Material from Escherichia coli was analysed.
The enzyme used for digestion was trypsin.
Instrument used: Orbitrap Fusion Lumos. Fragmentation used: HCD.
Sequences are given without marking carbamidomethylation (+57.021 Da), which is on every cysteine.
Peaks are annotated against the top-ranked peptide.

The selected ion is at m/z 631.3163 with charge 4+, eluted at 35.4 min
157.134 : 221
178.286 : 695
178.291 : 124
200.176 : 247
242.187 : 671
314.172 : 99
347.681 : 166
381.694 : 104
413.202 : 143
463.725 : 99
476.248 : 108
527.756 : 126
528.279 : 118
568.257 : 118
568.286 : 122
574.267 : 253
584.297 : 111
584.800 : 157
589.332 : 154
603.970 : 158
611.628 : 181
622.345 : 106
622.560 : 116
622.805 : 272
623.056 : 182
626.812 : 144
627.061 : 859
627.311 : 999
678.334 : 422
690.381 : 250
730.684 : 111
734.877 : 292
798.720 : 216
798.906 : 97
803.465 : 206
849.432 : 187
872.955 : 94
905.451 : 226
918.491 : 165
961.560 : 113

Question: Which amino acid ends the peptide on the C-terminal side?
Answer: It is arginine (R).

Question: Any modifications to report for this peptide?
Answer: Negative.

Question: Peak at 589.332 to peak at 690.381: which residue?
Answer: Gap of 101.049 observed, consistent with residue mass 101.048 for threonine (T).

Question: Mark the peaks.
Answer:
| m/z | ion |
|---|---|
| 242.187 | b2 |
| 347.681 | b6++ |
| 413.202 | b7++ |
| 463.725 | b8++ |
| 476.248 | y4 |
| 527.756 | b9++ |
| 528.279 | y9++ |
| 584.297 | b10++ |
| 584.800 | b10++ isotope |
| 589.332 | y5 |
| 611.628 | b16+++ |
| 626.812 | parent-H2O++++ |
| 627.061 | parent-NH3++++ |
| 627.311 | parent-NH3++++ isotope |
| 678.334 | y12++ |
| 690.381 | y6 |
| 734.877 | y13++ |
| 798.720 | y21+++ |
| 798.906 | y14++ |
| 803.465 | y7 |
| 849.432 | y15++ |
| 918.491 | y8 |

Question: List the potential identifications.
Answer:
  KLEEHGMTQLGENHDITLDVSR (0.99)